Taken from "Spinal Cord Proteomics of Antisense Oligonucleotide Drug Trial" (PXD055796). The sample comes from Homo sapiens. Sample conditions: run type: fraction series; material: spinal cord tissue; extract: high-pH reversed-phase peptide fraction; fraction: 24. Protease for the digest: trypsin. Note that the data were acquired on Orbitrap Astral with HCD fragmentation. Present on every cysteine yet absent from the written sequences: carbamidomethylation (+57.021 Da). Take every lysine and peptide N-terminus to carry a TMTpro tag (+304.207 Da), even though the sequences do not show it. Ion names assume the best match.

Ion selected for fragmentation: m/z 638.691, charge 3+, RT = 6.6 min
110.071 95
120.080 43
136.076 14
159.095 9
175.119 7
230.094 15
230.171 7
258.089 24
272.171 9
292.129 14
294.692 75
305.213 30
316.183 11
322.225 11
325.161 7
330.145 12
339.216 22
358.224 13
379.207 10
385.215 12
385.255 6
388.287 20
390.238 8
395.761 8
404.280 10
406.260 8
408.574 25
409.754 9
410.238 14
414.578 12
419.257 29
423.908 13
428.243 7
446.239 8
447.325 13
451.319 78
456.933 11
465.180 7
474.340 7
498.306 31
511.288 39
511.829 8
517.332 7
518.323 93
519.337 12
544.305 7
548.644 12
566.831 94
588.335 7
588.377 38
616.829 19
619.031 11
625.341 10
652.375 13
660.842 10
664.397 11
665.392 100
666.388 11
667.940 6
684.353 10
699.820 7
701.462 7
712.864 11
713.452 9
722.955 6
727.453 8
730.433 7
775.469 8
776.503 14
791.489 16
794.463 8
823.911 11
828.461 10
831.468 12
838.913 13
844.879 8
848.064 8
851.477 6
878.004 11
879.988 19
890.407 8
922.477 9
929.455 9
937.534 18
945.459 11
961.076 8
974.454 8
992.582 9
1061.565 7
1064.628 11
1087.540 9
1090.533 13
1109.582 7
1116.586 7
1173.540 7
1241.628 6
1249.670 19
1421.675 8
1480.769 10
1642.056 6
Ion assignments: 451.319 [y1 +K]; 588.377 [y2 +H]; 294.692 [y2^2]; 701.462 [y3 +L]; 992.582 [y5 +YQ]; 1249.670 [y7 +PC]; 625.341 [y7^2]; 419.257 [b1 +N]; 518.323 [b2 +V]; 665.392 [b3 +F]; 922.477 [b5 +PC]; 616.829 [y7-17^2]; 379.207 [internal-QLH]; 110.071 [immonium H]; 120.080 [immonium F]; 136.076 [immonium Y]; 305.213 [whole tag]
First choice: NVFPCYQLHK (confident, 99%)
Modified residues: only the fixed ones
Elemental formula: C76[13C]14H138N18[15N]4O21S
Matched intensity: 41%
Backbone bonds with an ion: 7 of 9
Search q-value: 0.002
Species: Homo sapiens
Measured neutral mass: 1913.051 Da
Residues whose order the peaks leave open: P4-C5, Y6-Q7